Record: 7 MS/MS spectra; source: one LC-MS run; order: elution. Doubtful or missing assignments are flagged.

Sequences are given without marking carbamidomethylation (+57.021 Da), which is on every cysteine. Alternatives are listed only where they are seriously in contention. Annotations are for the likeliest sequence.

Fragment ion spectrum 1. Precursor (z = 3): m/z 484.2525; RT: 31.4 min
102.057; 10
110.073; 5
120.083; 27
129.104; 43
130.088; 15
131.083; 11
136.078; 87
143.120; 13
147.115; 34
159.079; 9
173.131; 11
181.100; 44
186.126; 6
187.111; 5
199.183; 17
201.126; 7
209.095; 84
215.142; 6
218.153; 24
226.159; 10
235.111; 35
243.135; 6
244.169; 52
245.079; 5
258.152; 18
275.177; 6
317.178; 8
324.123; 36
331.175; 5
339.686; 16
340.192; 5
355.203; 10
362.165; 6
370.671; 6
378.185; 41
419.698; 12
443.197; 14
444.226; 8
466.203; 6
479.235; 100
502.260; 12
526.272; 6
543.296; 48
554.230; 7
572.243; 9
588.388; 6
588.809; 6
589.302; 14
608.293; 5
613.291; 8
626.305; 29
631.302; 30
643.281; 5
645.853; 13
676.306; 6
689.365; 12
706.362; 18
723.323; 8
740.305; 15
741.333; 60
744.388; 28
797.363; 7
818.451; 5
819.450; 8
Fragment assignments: 136.08 (immonium Y) | 244.17 (y2) | 543.30 (b6) | 129.10 (y1-H2O) | 147.12 (y1) | 631.30 (y5) | 744.39 (y6) | 706.36 (b7) | 130.09 (y1-NH3) | 502.26 (y4) | 355.20 (y3-H2O) | 226.16 (y2-H2O) | 102.06 (immonium E) | 819.45 (b8) | 613.29 (y5-H2O) | 444.23 (b5) | 526.27 (b6-NH3) | 187.11 (y3++)
Suggested sequence: SGGKNVYLEEEPK with an M+1 precursor [0.99]
PTMs: none
Calculated monoisotopic mass: 1448.7147 Da
Order not fixed by the main ion series: S1-N5

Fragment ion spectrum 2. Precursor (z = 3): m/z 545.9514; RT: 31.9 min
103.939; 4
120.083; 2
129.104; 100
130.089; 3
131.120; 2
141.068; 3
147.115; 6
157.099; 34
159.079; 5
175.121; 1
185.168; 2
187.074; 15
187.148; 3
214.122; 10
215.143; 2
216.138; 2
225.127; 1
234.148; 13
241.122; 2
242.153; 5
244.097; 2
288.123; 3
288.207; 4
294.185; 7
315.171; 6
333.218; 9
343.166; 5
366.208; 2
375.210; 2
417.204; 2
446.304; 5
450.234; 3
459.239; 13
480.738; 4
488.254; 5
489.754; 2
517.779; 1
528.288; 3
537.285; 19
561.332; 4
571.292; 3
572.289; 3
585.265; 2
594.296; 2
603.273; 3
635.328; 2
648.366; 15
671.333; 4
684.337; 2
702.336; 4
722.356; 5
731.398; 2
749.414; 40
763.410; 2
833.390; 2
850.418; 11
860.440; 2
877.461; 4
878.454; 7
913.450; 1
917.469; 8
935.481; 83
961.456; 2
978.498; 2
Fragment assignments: 129.10 (y1-H2O) | 294.19 (y2) | 147.12 (y1) | 671.33 (b12++) | 130.09 (y1-NH3) | 571.29 (b5) | 215.14 (a2) | 594.30 (y5) | 120.08 (immonium F) | 913.45 (b8) | 225.13 (b2-H2O)
Suggested sequence: ELRGDINDKANDFK with an M+1 precursor [0.85] / none of these [0.15]
PTMs: none
Calculated monoisotopic mass: 1633.8060 Da
Order not fixed by the main ion series: E1-D5, I6-D8, A10-D12

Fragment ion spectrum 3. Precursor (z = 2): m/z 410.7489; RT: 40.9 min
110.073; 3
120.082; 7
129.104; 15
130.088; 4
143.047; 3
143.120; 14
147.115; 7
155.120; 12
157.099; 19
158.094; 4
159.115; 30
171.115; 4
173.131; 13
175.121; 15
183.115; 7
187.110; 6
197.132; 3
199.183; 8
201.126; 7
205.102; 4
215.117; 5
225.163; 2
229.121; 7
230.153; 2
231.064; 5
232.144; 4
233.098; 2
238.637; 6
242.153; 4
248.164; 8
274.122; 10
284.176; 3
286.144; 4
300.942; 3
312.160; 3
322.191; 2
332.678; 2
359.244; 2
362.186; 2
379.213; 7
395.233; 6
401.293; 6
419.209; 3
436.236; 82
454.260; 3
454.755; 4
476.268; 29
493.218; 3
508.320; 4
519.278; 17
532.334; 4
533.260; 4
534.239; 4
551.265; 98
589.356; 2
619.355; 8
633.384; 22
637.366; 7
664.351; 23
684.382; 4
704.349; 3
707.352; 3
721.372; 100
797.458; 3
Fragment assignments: 159.12 (a2) | 633.38 (y5) | 175.12 (y1) | 187.11 (b2) | 401.29 (y3) | 158.09 (y1-NH3) | 532.33 (y4)
Suggested sequence: SVTMIIR with an M+1 precursor [0.45] / none of these [0.55]

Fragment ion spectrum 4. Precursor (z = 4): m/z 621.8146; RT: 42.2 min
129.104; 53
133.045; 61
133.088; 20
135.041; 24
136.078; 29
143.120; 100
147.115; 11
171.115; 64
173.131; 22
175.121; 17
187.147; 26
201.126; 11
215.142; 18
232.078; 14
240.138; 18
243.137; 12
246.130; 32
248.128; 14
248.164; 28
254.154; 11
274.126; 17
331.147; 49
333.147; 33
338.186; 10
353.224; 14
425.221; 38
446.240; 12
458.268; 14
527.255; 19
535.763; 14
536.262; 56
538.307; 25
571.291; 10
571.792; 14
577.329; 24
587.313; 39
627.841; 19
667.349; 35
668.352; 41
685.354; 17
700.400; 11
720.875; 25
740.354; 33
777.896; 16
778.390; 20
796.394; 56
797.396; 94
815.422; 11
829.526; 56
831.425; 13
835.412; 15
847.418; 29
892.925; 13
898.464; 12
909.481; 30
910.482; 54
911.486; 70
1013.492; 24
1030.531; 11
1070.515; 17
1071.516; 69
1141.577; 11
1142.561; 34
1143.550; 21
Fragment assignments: 129.10 (y1-H2O) | 587.31 (b5) | 136.08 (immonium Y) | 248.16 (y2) | 720.88 (y13++) | 1013.49 (y9) | 577.33 (y5) | 778.39 (y14++) | 627.84 (y11++) | 685.35 (y12++) | 835.41 (y15++) | 458.27 (b4) | 892.93 (y16++) | 898.46 (y8) | 700.40 (b6) | 815.42 (b7) | 147.12 (y1)
Suggested sequence: TDKIEIDNN(+0.98)ADLKDGTYSLETK [0.60] / TDKIEIDN(+0.98)NADLKDGTYSLETK [0.40]

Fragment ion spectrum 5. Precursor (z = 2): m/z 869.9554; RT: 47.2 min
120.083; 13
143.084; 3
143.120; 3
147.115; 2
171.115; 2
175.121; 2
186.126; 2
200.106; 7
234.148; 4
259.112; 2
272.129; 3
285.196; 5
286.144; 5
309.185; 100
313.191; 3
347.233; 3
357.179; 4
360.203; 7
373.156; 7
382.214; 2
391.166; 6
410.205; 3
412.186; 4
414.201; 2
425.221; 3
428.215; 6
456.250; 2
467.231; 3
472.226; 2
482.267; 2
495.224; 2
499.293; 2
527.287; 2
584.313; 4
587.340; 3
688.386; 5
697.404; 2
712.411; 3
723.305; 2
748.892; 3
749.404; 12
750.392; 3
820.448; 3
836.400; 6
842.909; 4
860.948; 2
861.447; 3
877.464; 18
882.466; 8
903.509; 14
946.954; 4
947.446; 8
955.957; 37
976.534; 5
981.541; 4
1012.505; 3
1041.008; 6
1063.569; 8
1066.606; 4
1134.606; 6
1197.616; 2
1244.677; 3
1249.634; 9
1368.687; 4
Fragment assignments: 903.51 (y8) | 836.40 (b7) | 688.39 (y6-NH3) | 234.15 (y2) | 861.45 (precursor-NH3++) | 1244.68 (y11) | 347.23 (y3) | 467.23 (b8++) | 748.89 (y13++) | 860.95 (precursor-H2O++) | 495.22 (b4) | 147.12 (y1)
Suggested sequence: IEN(+0.98)HNNIPTMNILSK [0.80] / none of these [0.20]

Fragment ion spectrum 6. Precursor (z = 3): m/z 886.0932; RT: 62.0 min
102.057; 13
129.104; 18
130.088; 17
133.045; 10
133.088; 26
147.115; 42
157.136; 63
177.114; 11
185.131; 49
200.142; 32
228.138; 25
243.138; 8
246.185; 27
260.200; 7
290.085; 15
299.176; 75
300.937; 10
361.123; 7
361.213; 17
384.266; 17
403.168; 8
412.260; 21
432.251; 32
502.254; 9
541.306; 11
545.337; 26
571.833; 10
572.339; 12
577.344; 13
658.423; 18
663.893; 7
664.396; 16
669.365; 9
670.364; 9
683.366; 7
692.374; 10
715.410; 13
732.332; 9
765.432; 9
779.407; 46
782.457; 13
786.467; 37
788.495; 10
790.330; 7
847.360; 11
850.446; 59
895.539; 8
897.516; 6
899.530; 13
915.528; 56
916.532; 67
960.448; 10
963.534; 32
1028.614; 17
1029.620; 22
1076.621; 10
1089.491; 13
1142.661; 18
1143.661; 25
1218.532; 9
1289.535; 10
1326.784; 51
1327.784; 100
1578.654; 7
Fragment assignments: 850.45 (y8) | 779.41 (y7) | 147.12 (y1) | 963.53 (y9) | 129.10 (y1-H2O) | 130.09 (y1-NH3) | 715.41 (y7-CH4SO) | 577.34 (y5) | 1089.49 (b9) | 899.53 (y9-CH4SO) | 102.06 (immonium E) | 847.36 (b7) | 133.05 (immonium C(cam)) | 692.37 (y6) | 960.45 (b8) | 1076.62 (y10) | 1218.53 (b10) | 732.33 (b6) | 403.17 (int(CEL)) | 1578.65 (b13) | 361.12 (int(EAC)) | 260.20 (y2)
Suggested sequence: DKLDEMDLEEACELLASDGM(+15.99)LIK with an M+2 precursor [0.99]
PTMs: oxidation on M20
Calculated monoisotopic mass: 2653.2173 Da
Order not fixed by the main ion series: D1-M6, A11-E13, G19-L21

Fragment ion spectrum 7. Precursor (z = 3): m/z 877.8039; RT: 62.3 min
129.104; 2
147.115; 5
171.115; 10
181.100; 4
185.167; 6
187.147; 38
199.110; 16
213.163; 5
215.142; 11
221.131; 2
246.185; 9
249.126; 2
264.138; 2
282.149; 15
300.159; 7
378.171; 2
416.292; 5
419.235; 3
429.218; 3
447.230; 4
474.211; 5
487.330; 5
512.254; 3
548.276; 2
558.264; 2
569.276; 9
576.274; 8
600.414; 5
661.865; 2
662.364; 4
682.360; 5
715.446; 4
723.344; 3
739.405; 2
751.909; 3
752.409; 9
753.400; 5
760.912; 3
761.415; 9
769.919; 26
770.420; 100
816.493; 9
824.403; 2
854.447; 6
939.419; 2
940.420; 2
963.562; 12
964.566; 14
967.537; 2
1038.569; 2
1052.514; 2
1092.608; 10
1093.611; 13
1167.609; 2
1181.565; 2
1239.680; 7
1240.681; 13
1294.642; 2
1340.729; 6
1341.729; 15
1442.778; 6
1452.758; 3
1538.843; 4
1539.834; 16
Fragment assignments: 569.28 (y5) | 854.45 (y8) | 185.17 (a2) | 213.16 (b2) | 682.36 (y6) | 753.40 (y7) | 512.25 (y4) | 967.54 (y9) | 1167.61 (y11) | 1038.57 (y10) | 739.41 (b7-H2O)
Suggested sequence: LVLTTNN(+0.98)GHIAETVEALTALGYSSR [0.60] / LVLTTN(+0.98)NGHIAETVEALTALGYSSR [0.10] / none of these [0.30]

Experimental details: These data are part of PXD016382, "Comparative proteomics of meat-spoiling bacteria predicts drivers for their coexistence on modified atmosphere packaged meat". Sample conditions: material: bacterial cells; medium: meat simulation medium; time: exponential growth phase. Digestion enzyme: trypsin. The instrument in this experiment was Q Exactive HF-X; ions were fragmented by HCD.